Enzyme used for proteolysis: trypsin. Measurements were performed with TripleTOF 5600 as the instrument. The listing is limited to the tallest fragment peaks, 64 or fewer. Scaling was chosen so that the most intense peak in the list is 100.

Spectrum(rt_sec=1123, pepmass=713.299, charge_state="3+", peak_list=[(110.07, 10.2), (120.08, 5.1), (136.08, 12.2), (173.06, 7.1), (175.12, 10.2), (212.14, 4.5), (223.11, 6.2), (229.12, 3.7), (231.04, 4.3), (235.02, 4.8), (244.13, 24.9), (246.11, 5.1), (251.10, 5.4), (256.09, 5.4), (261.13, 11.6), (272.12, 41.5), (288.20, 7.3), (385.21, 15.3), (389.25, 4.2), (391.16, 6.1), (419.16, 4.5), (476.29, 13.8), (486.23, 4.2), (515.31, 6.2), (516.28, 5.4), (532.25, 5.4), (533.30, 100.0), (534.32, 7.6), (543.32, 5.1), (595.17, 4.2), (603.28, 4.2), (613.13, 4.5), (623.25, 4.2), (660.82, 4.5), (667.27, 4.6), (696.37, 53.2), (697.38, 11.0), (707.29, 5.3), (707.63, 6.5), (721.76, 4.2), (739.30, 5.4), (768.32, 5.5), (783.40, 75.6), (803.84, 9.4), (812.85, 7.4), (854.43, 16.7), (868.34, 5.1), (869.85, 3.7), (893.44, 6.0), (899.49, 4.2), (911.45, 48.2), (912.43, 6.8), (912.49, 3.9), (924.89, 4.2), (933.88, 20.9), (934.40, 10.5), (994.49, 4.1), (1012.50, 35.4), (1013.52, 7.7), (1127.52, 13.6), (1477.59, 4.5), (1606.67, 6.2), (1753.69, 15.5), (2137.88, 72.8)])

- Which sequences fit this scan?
  DGVIM[Oxidation]AC[Glutathione]DTGASYGSTLR (prob. 90%)

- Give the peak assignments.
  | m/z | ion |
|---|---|
| 175.12 | y1 |
| 223.11 | SY-CO internal |
| 244.13 | a3 |
| 246.11 | GST internal |
| 251.10 | SY internal |
| 261.13 | IM[Oxidation] internal |
| 272.12 | b3 |
| 288.20 | y2 |
| 385.21 | b4 |
| 389.25 | y3 |
| 476.29 | y4 |
| 516.28 | y5-NH3 |
| 532.25 | b5 |
| 533.30 | y5 |
| 603.28 | b6 |
| 696.37 | y6 |
| 707.29 | parent-H2O³⁺ |
| 707.63 | parent-NH3³⁺ |
| 768.32 | y12²⁺ |
| 783.40 | y7 |
| 803.84 | y13²⁺ |
| 854.43 | y8 |
| 868.34 | y14-H2O²⁺ |
| 893.44 | y9-H2O |
| 911.45 | y9 |
| 924.89 | y15-H2O²⁺ |
| 933.88 | y15²⁺ |
| 994.49 | y10-H2O |
| 1012.50 | y10 |
| 1127.52 | y11 |
| 1606.67 | y13 |
| 1753.69 | y14 |
| 2137.88 | parent |